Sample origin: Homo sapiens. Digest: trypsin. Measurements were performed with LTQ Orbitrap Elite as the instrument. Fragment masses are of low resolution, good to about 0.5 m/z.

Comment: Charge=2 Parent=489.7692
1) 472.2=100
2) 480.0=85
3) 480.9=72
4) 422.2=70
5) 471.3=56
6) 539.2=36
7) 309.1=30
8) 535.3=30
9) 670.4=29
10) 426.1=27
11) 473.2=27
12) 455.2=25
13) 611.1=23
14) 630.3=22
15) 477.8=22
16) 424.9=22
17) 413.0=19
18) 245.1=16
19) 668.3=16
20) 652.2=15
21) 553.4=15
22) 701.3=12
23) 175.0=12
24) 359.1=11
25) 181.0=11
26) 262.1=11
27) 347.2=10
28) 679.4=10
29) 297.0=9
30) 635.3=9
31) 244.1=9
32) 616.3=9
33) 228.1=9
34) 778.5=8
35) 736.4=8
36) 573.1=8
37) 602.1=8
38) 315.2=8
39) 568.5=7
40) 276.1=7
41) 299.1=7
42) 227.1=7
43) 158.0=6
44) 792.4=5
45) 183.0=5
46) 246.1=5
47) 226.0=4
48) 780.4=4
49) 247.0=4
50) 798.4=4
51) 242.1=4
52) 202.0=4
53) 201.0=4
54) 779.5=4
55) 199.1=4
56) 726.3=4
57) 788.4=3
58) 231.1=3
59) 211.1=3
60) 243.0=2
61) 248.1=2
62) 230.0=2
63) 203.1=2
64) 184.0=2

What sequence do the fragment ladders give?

The neutral mass is 977.524 Da for the 2+ precursor at m/z 489.7692.

Stepping through the y ions from the C-terminus, beginning from water plus a proton (19.018):
y? 181.0: +162.0 = a gap (residues unknown)
y? 309.1: +128.1 = K/Q
y? 422.2: +113.1 = L/I
y? 535.3: +113.1 = L/I
y? 778.5: +243.2 = a gap that fits D + K/Q, or E + N, or G + W, or R + S (order open)
MH+ minus the last y ion: 200.0 = a gap that fits A + E, or C + P, or L/I + S, or T + V (order open)

b series (read from the N-terminus; start 1.007, a proton):
b2 201.0: +200.0 = a gap that fits A + E, or C + P, or L/I + S, or T + V (order open)
b3 315.2: +114.2 = N
b? 670.4: +355.2 = a gap (residues unknown)
b? 798.4: +128.0 = K/Q
Remaining mass between the last b ion and MH+ - H2O: 162.1 = a gap (residues unknown)

Joining the ladders at b 315.2 and y 535.3: 129.0 = E

Combined: [200.0]NELL(K/Q)[162.0]. These steps give only the mass of each gap. L is written for L/I.

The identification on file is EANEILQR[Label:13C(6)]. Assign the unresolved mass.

200.0 Da is EA, whose residues add up to 200.080.
162.0 Da is R[Label:13C(6)], whose residues add up to 162.121.
Total: 977.524 Da calculated, 977.524 Da from the precursor.

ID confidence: 99%
Peak annotations: 181.0 is y1 +R[Label:13C(6)] | 309.1 is y2 +Q | 422.2 is y3 +L | 535.3 is y4 +I | 778.5 is y6 +NE | 201.0 is b2 +EA | 315.2 is b3 +N | 670.4 is b6 +EIL | 798.4 is b7 +Q | 183.0 is b2-H2O | 297.0 is b3-H2O | 426.1 is b4-H2O | 539.2 is b5-H2O | 652.2 is b6-H2O | 780.4 is b7-H2O | 779.5 is y6+i